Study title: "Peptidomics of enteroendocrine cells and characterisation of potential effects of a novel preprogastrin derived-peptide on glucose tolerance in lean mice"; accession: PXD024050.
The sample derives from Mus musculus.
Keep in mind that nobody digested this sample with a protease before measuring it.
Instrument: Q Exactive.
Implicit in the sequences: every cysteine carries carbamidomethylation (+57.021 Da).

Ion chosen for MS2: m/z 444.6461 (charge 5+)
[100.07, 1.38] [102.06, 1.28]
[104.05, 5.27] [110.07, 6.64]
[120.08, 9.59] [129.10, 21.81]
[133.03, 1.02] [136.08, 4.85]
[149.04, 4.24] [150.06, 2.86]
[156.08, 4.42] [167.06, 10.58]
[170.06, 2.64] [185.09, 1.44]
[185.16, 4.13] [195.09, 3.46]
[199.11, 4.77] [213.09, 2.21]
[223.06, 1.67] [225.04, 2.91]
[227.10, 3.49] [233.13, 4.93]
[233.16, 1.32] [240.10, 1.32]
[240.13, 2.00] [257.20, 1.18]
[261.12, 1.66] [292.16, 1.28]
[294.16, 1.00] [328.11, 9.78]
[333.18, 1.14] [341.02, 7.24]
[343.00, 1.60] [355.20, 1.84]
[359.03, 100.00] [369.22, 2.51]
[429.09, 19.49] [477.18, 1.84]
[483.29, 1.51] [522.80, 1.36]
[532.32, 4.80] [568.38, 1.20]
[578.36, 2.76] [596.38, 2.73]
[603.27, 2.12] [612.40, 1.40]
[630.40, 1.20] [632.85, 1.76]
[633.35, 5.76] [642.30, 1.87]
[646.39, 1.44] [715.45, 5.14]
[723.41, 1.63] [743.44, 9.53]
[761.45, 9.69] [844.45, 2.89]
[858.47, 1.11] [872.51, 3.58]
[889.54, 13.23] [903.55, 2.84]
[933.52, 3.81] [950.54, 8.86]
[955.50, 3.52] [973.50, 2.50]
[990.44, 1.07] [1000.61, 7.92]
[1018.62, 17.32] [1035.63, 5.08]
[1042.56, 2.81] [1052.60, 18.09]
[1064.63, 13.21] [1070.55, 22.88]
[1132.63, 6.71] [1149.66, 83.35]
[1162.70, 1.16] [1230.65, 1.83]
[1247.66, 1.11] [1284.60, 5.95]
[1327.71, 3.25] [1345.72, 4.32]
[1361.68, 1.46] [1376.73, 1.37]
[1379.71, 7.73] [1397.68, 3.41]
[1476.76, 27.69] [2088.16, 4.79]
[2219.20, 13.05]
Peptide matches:
1) PEKKLFPDDPYKKARQKM (99%)
Mods: none; Monoisotopic mass: 2218.1932 Da; Precursor mass error: +0.4 ppm; Share of listed intensity explained: 47%; Bonds covered: 13 of 17; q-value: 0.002; Stretches of unproven order: P1-E2, A14-K17
Annotation: 150.06 (y(1)), 633.35 (y(5)), 761.45 (y(6)), 889.54 (y(7)), 1052.60 (y(8)), 1149.66 (y(9)), 632.85 (y(10)²⁺), 1379.71 (y(11)), 1476.76 (y(12)), 227.10 (b(2)), 355.20 (b(3)), 483.29 (b(4)), 596.38 (b(5)), 743.44 (b(6)), 1070.55 (b(9)), 261.12 (y(2)-NH3), 872.51 (y(7)-NH3), 1132.63 (y(9)-NH3), 1247.66 (y(10)-NH3), 578.36 (b(5)-H2O), 199.11 (a(2)), 568.38 (a(5)), 715.45 (a(6)), 1042.56 (a(9)), 2219.20 (precursor), 185.09 (int(PD-CO)), 213.09 (int(PD)), 257.20 (int(KK)), 292.16 (int(YK)), 328.11 (int(PDD)), 102.06 (imm. E), 104.05 (imm. M), 120.08 (imm. F), 136.08 (imm. Y)